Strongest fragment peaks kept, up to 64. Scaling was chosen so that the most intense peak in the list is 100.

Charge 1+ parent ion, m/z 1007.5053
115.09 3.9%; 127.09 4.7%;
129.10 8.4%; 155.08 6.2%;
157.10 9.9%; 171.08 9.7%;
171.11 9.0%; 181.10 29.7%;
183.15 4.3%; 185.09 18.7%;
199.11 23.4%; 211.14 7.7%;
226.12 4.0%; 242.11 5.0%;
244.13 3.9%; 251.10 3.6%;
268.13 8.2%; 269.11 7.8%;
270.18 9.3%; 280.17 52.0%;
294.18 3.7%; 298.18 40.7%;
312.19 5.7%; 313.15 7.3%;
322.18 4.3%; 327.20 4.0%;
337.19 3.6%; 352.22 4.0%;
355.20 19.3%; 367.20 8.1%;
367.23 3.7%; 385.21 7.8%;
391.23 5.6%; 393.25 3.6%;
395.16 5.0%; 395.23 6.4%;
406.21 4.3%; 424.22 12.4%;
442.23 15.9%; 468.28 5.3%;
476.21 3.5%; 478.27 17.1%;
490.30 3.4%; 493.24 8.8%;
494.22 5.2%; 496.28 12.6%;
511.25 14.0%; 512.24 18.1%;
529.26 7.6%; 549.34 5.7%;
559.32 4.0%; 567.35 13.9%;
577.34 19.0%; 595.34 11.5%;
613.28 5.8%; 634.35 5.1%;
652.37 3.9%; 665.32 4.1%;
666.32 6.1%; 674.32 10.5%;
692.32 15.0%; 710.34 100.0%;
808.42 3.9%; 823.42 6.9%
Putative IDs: {"SPLPTVGSSY": 0.99}
Mods: none | Formula: C45H70N10O16 | Calculated monoisotopic mass: 1006.4971 Da | Cleavages seen: 7 of 9 | Protein's organism: Homo sapiens | Order not fixed by the main ion series: S1-P2, S9-Y10
Fragment assignments:
115.09 3.9% <unassigned>; 127.09 4.7% <unassigned>;
129.10 8.4% <unassigned>; 155.08 6.2% <unassigned>;
157.10 9.9% <a2>; 171.08 9.7% <unassigned>;
171.11 9.0% <internal PT-CO>; 181.10 29.7% <internal PT-H2O>;
183.15 4.3% <internal PL-CO>; 185.09 18.7% <b2>;
199.11 23.4% <internal PT>; 211.14 7.7% <internal PL>;
226.12 4.0% <internal VGS-H2O>; 242.11 5.0% <unassigned>;
244.13 3.9% <internal VGS>; 251.10 3.6% <y2-H2O>;
268.13 8.2% <unassigned>; 269.11 7.8% <y2>;
270.18 9.3% <a3>; 280.17 52.0% <unassigned>;
294.18 3.7% <internal LPT-H2O>; 298.18 40.7% <b3>;
312.19 5.7% <internal LPT>; 313.15 7.3% <unassigned>;
322.18 4.3% <unassigned>; 327.20 4.0% <unassigned>;
337.19 3.6% <unassigned>; 352.22 4.0% <unassigned>;
355.20 19.3% <internal PTVG>; 367.20 8.1% <unassigned>;
367.23 3.7% <a4>; 385.21 7.8% <unassigned>;
391.23 5.6% <unassigned>; 393.25 3.6% <unassigned>;
395.16 5.0% <y4-H2O>; 395.23 6.4% <b4>;
406.21 4.3% <unassigned>; 424.22 12.4% <unassigned>;
442.23 15.9% <internal PTVGS>; 468.28 5.3% <a5>;
476.21 3.5% <unassigned>; 478.27 17.1% <b5-H2O>;
490.30 3.4% <unassigned>; 493.24 8.8% <unassigned>;
494.22 5.2% <y5-H2O>; 496.28 12.6% <b5>;
511.25 14.0% <unassigned>; 512.24 18.1% <y5>;
529.26 7.6% <internal PTVGSS>; 549.34 5.7% <unassigned>;
559.32 4.0% <unassigned>; 567.35 13.9% <a6>;
577.34 19.0% <b6-H2O>; 595.34 11.5% <b6>;
613.28 5.8% <y6>; 634.35 5.1% <b7-H2O>;
652.37 3.9% <b7>; 665.32 4.1% <unassigned>;
666.32 6.1% <unassigned>; 674.32 10.5% <unassigned>;
692.32 15.0% <y7-H2O>; 710.34 100.0% <y7>;
808.42 3.9% <b9-H2O>; 823.42 6.9% <y8>

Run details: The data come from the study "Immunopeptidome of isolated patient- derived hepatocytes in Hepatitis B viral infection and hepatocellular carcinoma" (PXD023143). Source organism: Homo sapiens. The sample: extract: HLA-I bound peptides (immunoprecipitation). The peptides under study were measured in the absence of a protease digestion step. Instrument = Orbitrap Fusion Lumos; fragmentation = HCD.